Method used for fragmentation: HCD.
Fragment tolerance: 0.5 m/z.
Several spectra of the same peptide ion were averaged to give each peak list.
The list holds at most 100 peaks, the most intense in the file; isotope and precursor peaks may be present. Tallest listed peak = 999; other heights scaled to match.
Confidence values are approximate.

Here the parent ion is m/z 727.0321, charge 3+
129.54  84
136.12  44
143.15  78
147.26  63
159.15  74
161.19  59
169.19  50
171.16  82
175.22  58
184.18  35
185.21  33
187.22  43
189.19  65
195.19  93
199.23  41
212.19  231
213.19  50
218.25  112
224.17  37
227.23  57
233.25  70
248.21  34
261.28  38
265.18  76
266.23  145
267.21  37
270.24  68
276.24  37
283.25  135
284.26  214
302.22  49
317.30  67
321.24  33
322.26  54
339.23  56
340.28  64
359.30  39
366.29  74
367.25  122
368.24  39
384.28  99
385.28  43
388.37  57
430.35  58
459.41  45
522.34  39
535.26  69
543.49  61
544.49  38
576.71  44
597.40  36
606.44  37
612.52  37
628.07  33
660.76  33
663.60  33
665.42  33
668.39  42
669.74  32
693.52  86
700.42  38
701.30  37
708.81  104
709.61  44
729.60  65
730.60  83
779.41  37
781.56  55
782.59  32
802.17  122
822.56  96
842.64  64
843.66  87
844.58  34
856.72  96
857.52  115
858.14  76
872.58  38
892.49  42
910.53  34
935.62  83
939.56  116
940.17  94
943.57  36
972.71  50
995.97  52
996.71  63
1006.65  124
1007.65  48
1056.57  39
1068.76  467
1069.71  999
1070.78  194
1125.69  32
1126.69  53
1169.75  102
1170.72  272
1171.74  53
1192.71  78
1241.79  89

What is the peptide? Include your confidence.
1. STLFQGTDHWALESFAAVAK (secure, 99%)

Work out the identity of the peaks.
y1 (147.26), y2 (218.25), y3 (317.30), y4 (388.37), y5 (459.41), y7 (693.52), y8 (822.56), y9 (935.62), y10 (1006.65), y11 (1192.71), y12++ (665.42), y15++ (802.17), y17++ (939.56), b2 (189.19), b3 (302.22), b2-H2O (171.16), b3-H2O (284.26), a2 (161.19), immonium W (159.15), y10 iso1 (1007.65)

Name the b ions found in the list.
b2 and b3.

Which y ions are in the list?
y1, y2, y3, y4, y5, y7, y8, y9, y10, y11, y12, y15 and y17.

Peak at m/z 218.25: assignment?
That peak, m/z 218.25, is y2: the last 2 residues (AK), charge 1+.